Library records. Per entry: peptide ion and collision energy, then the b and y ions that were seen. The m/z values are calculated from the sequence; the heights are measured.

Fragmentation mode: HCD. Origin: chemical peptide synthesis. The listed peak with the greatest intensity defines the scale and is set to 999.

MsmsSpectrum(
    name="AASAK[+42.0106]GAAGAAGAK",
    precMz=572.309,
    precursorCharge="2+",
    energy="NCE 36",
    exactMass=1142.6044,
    data=[(1001.537,60,"y12"),(914.505,80,"y11"),(843.468,260,"y10"),(673.363,999,"y9"),(616.341,150,"y8"),(545.304,210,"y7"),(528.278,10,"b6"),(499.257,20,"b13++"),(474.267,170,"y6"),(471.256,20,"b5"),(457.756,20,"y11++"),(422.238,160,"y10++"),(417.246,50,"y5"),(346.208,160,"y4"),(301.151,30,"b4"),(300.161,60,"b7++"),(275.171,140,"y3"),(273.156,20,"y7++"),(230.114,130,"b3"),(218.150,30,"y2"),(147.113,50,"y1"),(143.081,150,"b2")]
)

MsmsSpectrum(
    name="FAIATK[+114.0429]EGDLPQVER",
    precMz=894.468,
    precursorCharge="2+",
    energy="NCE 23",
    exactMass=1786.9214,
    data=[(1613.817,50,"b14"),(1484.774,120,"b13"),(1456.739,140,"y12"),(1385.706,270,"y11"),(1284.654,250,"y10"),(1160.595,539,"b10"),(1047.510,250,"b9"),(1042.516,470,"y9"),(932.484,110,"b8"),(913.474,569,"y8"),(875.462,260,"b7"),(856.452,80,"y7"),(785.415,360,"y13++"),(746.420,190,"b6"),(741.425,340,"y6"),(728.873,649,"y12++"),(693.355,320,"y11++"),(642.831,60,"y10++"),(629.327,110,"b11++"),(628.341,999,"y5"),(504.282,70,"b5"),(403.230,170,"y3"),(332.197,160,"b3"),(304.162,200,"y2"),(219.113,130,"b2"),(175.119,100,"y1")]
)

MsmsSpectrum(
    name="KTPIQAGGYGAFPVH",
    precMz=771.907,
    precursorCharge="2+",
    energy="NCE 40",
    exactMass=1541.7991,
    data=[(1044.547,20,"b11"),(975.468,30,"y10"),(973.510,10,"b10"),(904.431,30,"y9"),(790.388,10,"y7"),(627.325,40,"y6"),(499.266,70,"y4"),(352.198,430,"y3"),(255.145,90,"y2"),(230.150,30,"b2"),(156.077,999,"y1")]
)

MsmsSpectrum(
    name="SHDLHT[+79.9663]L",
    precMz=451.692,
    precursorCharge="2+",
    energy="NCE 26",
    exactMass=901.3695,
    data=[(678.286,350,"y5"),(590.268,460,"b5"),(563.259,120,"y4"),(453.209,250,"b4"),(450.175,130,"y3"),(408.176,320,"y6++"),(386.145,290,"b6++"),(340.125,250,"b3"),(313.116,30,"y2"),(295.638,260,"b5++"),(225.098,999,"b2"),(132.102,50,"y1")]
)

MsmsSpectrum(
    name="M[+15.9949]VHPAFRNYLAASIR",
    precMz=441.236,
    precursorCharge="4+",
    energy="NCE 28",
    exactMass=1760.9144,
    data=[(907.500,10,"y8"),(694.351,20,"b12++"),(689.883,150,"y12++"),(658.832,160,"b11++"),(641.357,60,"y11++"),(630.393,30,"y6"),(623.313,260,"b10++"),(605.838,120,"y10++"),(566.771,809,"b9++"),(532.304,20,"y9++"),(517.309,999,"y5"),(505.944,20,"y13+++"),(485.240,240,"b8++"),(460.258,60,"y12+++"),(454.253,20,"y8++"),(446.272,829,"y4"),(384.170,120,"b3"),(378.183,60,"b9+++"),(375.235,639,"y3"),(288.203,130,"y2"),(259.158,10,"y5++"),(247.111,20,"b2"),(223.640,40,"y4++"),(188.121,30,"y3++"),(175.119,180,"y1")]
)